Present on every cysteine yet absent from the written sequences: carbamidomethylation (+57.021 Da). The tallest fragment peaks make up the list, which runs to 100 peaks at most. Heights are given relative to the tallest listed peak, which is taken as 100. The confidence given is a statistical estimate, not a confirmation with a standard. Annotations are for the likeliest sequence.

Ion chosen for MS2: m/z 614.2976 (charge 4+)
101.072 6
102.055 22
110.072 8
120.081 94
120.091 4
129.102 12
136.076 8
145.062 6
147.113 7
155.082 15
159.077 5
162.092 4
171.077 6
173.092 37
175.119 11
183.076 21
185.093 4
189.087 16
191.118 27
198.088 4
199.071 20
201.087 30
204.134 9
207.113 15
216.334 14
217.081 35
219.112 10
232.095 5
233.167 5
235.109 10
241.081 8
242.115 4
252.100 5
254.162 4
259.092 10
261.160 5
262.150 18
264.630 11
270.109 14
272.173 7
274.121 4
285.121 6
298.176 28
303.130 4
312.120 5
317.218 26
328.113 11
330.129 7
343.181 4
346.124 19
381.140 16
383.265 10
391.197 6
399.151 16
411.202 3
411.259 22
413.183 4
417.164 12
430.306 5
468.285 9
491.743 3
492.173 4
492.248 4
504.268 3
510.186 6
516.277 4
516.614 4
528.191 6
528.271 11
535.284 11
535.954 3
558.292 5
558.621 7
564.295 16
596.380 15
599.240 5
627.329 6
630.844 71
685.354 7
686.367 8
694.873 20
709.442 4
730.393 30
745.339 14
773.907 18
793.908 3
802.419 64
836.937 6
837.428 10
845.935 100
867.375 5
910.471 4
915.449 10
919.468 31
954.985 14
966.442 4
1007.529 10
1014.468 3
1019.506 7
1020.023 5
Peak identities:
101.072: immonium Q
102.055: a1+
110.072: immonium H
120.081: immonium F
145.062: internal SG
159.077: internal AS
173.092: a2+
175.119: y1+
183.076: b2-H2O+
185.093: internal PS
189.087: internal SE-CO
191.118: internal AF-CO
199.071: internal SE-H2O
201.087: b2+
207.113: internal FS-CO
217.081: internal SE
219.112: internal AF
232.095: internal SGS
235.109: internal FS
241.081: internal EE-H2O
254.162: internal PR
259.092: internal EE
262.150: y2+
264.630: y4++
270.109: b3-H2O+
303.130: internal SGSA
312.120: internal EEA-H2O
328.113: internal SEE-H2O
330.129: internal EEA
346.124: internal SEE
391.197: y3+
399.151: b4-H2O+
417.164: b4+
504.268: y9++
516.277: y14+++
516.614: y14+++ isotope
528.191: b5-H2O+
535.284: y15+++
564.295: y16+++
627.329: y5+
630.844: y11++
686.367: y12-NH3++
694.873: y12++
730.393: y13++
773.907: y14++
793.908: y15-NH3++
802.419: y15++
836.937: y16-H2O++
837.428: y16-NH3++
845.935: y16++
910.471: y8+
919.468: y17++
954.985: y18++
1007.529: y9+
1019.506: y19++
Assignment: EASEEAFSGSAQPRPPSVVHESR
Match probability: 0.99
Mods: none | Precursor error: +1.7 ppm | Matched intensity: 73% | Bond coverage: 17 of 22 | From protein: 2-oxoglutarate dehydrogenase-like, mitochondrial (OGDHL, Q9ULD0) | Position in protein: 76-98 | Residues whose order the peaks leave open: E1-A2, S3-E4, P13-R14, P16-V18

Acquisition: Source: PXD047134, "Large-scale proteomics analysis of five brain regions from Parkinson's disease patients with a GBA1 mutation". Taxonomy: Homo sapiens. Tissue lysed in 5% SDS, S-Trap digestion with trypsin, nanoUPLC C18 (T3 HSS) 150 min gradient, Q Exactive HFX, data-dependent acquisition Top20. The sample: material: brain tissue; clinical group: idiopathic Parkinson's disease. Protein digestion was performed with trypsin. Method used for fragmentation: HCD.